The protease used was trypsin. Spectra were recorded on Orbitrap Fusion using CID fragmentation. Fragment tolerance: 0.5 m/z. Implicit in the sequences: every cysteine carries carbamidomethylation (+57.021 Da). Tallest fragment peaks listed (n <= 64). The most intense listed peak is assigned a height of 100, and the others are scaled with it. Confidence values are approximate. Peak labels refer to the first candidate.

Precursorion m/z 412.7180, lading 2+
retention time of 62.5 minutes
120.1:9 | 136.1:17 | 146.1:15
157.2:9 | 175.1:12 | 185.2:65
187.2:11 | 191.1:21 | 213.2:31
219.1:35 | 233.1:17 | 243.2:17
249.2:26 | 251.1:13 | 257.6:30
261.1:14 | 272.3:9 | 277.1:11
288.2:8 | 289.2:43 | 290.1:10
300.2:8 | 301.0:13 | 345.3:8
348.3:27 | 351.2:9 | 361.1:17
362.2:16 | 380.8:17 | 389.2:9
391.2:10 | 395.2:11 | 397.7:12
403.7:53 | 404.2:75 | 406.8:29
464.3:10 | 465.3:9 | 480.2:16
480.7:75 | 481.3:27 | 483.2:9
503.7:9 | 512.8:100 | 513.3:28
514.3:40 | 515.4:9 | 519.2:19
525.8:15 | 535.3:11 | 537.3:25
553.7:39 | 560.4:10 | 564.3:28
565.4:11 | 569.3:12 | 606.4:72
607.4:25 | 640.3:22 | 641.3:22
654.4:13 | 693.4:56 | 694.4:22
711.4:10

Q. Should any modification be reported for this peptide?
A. No, nothing to report.

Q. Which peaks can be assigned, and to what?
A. y4 464.3; y5 535.3; y6 606.4; y7 693.4; b2 219.1; b4 361.1; b3-18 272.3; a2 191.1; prec-18^2 403.7; immonium F 120.1; y6 isotope 607.4; y7 isotope 694.4

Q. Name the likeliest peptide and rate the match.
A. MSAAGFLK
P(correct): 0.98

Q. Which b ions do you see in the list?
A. b2 and b4.

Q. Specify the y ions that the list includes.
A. y4, y5, y6 and y7.

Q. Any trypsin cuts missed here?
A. There are none.